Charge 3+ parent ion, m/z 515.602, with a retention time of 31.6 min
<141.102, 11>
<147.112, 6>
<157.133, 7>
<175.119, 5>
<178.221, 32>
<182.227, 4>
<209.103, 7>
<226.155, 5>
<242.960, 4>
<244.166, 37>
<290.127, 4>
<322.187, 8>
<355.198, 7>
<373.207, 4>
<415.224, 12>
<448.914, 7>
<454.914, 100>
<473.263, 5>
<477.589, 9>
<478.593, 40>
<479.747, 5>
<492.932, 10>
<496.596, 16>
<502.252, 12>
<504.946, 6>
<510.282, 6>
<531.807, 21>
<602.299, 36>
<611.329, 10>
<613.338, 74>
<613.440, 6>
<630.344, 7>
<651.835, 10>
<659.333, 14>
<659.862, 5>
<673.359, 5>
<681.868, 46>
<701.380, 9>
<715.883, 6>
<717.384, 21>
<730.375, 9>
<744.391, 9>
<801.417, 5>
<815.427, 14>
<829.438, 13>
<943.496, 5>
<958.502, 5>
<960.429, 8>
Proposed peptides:
- K[GG]VSSAEGAAKEEPK	0.75
- KVSSAEGAAK[GG]EEPK	0.20
Protein match: Non-histone chromosomal protein HMG-14 (HMGN1, P05114)
Residues: 5-18
Organism: Homo sapiens
Peaks accounted for, assuming the first: 244.166 y2, 602.299 y12(2+), 829.438 y8, 502.252 y4, 415.224 y8(2+), 651.835 y13(2+), 701.380 y6, 630.344 y5, 355.198 y3-18, 147.112 y1, 226.155 y2-18, 479.747 y9(2+), 958.502 y9, 373.207 y3

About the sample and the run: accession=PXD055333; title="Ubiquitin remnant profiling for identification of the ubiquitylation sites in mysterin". The specimen is from Homo sapiens. Experimental condition: strain: HEK293T; material: cells; genotype: mysterin RING finger and RZ finger mutant (H4014N/H4509A) overexpression; extract: K-ε-GG ubiquitin remnant peptide enrichment. Enzymatic digestion was performed using trypsin. The mass spectrometer used was Orbitrap Fusion Lumos, with HCD as the fragmentation method.